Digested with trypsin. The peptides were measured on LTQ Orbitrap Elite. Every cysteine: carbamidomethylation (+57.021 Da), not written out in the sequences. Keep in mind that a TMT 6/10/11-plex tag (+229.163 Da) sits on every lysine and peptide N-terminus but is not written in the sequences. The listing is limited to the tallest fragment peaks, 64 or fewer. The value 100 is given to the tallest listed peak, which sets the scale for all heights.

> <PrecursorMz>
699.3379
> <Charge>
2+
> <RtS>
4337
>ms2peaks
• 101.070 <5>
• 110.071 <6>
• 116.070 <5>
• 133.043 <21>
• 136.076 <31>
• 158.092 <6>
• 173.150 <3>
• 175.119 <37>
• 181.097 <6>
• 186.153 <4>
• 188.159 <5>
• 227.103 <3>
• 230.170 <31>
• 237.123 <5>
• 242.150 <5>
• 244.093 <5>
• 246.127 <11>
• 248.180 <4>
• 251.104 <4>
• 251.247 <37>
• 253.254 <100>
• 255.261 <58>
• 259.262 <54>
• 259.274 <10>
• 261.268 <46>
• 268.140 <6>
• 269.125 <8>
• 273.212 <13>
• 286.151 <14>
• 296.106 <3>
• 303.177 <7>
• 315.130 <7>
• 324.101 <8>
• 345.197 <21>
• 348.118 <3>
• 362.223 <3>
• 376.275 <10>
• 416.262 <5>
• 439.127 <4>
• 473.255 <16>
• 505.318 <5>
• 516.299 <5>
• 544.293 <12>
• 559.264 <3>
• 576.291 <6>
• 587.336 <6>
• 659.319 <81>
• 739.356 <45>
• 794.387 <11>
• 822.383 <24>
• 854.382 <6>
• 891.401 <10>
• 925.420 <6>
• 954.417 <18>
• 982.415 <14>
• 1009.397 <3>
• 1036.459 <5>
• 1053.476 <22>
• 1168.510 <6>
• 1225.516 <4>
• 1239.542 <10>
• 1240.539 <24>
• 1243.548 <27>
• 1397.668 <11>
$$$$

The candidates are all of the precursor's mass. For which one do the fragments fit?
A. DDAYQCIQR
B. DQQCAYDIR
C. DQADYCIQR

Option: C; peptide: DQADYCIQR. The counts of b and y ions that match are 8 for A, 5 for B and 14 for C.

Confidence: secure
Fragment annotation:
659.319,b4
739.356,y5
175.119,y1
230.170,whole tag
136.076,immonium Y
822.383,b5
1053.476,y8
345.197,b1
133.043,immonium C(cam)
954.417,a6
473.255,b2
286.151,y2-17
982.415,b6
544.293,b3
1397.668,precursor
794.387,a5
303.177,y2
315.130,int(QAD)
925.420,y7
158.092,y1-17
854.382,y6
576.291,y4
101.070,immonium Q
516.299,a3
416.262,y3
1036.459,y8-17
439.127,int(DYC)
559.264,y4-17